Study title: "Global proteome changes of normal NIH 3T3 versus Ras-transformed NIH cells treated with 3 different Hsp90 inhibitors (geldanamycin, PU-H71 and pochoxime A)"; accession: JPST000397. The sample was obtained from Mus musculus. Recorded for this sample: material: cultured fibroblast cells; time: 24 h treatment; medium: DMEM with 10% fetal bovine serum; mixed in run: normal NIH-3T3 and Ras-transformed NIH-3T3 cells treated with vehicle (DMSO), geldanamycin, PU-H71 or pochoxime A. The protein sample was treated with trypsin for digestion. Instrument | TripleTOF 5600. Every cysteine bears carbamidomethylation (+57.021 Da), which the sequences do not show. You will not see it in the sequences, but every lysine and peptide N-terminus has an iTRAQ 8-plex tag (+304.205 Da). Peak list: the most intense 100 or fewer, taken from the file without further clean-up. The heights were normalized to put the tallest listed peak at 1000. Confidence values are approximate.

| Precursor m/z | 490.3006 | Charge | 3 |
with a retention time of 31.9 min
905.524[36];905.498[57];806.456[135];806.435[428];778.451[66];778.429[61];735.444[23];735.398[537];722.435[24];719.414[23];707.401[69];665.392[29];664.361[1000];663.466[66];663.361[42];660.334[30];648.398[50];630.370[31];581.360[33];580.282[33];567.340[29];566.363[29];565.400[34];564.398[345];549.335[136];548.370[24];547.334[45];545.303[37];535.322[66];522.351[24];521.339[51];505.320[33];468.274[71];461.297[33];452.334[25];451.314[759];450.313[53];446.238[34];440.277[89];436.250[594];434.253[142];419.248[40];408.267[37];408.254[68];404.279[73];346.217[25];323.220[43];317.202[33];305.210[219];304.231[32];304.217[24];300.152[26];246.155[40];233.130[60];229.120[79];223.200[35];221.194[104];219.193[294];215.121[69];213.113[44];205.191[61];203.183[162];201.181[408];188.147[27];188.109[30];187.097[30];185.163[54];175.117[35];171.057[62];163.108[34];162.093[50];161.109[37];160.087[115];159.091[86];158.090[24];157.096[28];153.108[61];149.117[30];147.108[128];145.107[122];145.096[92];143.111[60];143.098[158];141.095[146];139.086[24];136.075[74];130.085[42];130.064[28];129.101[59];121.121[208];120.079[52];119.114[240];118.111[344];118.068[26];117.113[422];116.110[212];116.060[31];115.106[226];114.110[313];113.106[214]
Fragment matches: 113.106 [reporter], 114.110 [reporter], 115.106 [reporter], 116.110 [reporter], 117.113 [reporter], 118.111 [reporter], 119.114 [reporter], 121.121 [reporter], 300.152 [LDA internal], 305.210 [whole tag], 408.254 [a1], 436.250 [b1], 451.314 [y1], 521.339 [a2], 549.335 [b2], 564.398 [y2], 565.400 [y2 13C], 663.466 [y3], 664.361 [b3], 707.401 [a4], 735.398 [b4], 806.435 [b5], 905.498 [b6]
Leading candidate: MLDAAVIK
Est. probability: 99%
Calculated mass: 1467.8944 Da; Precursor error: -9.8 ppm; Backbone bonds with an ion: 7 of 7; Observed mass: 1467.880 Da; Order not shown by the fragments: none